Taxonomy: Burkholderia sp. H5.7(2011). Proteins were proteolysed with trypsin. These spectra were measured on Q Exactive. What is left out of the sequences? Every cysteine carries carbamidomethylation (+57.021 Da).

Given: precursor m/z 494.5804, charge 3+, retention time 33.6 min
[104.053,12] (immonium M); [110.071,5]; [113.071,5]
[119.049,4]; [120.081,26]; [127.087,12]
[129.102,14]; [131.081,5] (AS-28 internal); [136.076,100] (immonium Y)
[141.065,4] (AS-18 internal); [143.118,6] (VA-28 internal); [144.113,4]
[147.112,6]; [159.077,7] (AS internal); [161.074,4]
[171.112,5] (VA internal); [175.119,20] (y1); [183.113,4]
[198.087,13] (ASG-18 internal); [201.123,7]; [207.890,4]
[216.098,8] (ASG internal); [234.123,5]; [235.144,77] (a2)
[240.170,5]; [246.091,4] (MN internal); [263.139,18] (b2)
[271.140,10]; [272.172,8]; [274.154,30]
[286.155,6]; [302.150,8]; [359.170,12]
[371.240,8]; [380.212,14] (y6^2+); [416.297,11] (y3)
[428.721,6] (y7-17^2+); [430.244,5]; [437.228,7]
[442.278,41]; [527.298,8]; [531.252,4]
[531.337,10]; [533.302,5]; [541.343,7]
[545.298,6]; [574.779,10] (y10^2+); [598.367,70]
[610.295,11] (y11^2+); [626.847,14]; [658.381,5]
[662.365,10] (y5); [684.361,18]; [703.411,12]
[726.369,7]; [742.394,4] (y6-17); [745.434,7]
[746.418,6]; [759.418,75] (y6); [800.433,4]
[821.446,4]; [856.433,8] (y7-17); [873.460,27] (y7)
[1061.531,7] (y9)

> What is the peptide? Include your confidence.
YVASGMNPMDLKR
Estimated confidence: firm

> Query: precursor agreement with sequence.
The theoretical m/z is 494.5795, which gives an error of +1.8 ppm.

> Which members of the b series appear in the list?
b2.

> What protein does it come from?
Chaperonin GroEL (groEL, Q9ZFE0, Burkholderia cepacia), residues 106 to 118 (not unique: other genes encoding it, 4).

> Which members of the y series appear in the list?
y1, y3, y5, y6, y7, y9, y10 and y11.